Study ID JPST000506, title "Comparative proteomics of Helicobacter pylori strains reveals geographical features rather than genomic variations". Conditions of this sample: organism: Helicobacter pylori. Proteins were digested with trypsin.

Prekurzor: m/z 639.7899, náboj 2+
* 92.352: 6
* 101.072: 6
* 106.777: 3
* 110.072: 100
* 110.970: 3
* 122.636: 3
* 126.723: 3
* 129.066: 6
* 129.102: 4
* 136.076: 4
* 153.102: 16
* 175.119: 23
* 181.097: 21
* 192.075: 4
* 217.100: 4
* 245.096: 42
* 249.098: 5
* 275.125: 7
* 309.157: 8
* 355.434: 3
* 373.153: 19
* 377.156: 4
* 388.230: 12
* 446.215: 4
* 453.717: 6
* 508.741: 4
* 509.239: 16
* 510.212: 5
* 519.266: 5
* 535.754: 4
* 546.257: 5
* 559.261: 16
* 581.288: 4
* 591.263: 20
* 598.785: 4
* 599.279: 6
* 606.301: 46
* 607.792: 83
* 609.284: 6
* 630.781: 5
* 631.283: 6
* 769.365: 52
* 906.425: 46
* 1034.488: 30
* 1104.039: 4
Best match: PM[Oxidation]QHYSMGGVR
Est. probability: 0.99
Modified residues: oxidation on M2
Elemental formula: C53H83N17O16S2
Monoisotopic mass: 1277.5645 Da
Mass error: +0.6 ppm
Bond coverage: 8 of 10
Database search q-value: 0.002
From protein: Fumarate reductase flavoprotein subunit (frdA, O06913)
Order taken from the database: G8-V10
Peak annotations:
* 92.352: 6 unassigned
* 101.072: 6 imm. Q
* 106.777: 3 unassigned
* 110.072: 100 imm. H
* 110.970: 3 unassigned
* 122.636: 3 unassigned
* 126.723: 3 unassigned
* 129.066: 6 unassigned
* 129.102: 4 unassigned
* 136.076: 4 imm. Y
* 153.102: 16 unassigned
* 175.119: 23 y_1
* 181.097: 21 b_2-CH4SO
* 192.075: 4 unassigned
* 217.100: 4 a_2
* 245.096: 42 b_2
* 249.098: 5 unassigned
* 275.125: 7 unassigned
* 309.157: 8 b_3-CH4SO
* 355.434: 3 unassigned
* 373.153: 19 b_3
* 377.156: 4 unassigned
* 388.230: 12 y_4
* 446.215: 4 b_4-CH4SO
* 453.717: 6 y_8^2
* 508.741: 4 y_9-H2O^2
* 509.239: 16 unassigned
* 510.212: 5 b_4
* 519.266: 5 y_5
* 535.754: 4 unassigned
* 546.257: 5 unassigned
* 559.261: 16 y_10-CH4SO^2
* 581.288: 4 unassigned
* 591.263: 20 y_10^2
* 598.785: 4 unassigned
* 599.279: 6 unassigned
* 606.301: 46 y_6
* 607.792: 83 prec-CH4SO^2
* 609.284: 6 unassigned
* 630.781: 5 prec-H2O^2
* 631.283: 6 prec-H2O^2 isotope
* 769.365: 52 y_7
* 906.425: 46 y_8
* 1034.488: 30 y_9
* 1104.039: 4 unassigned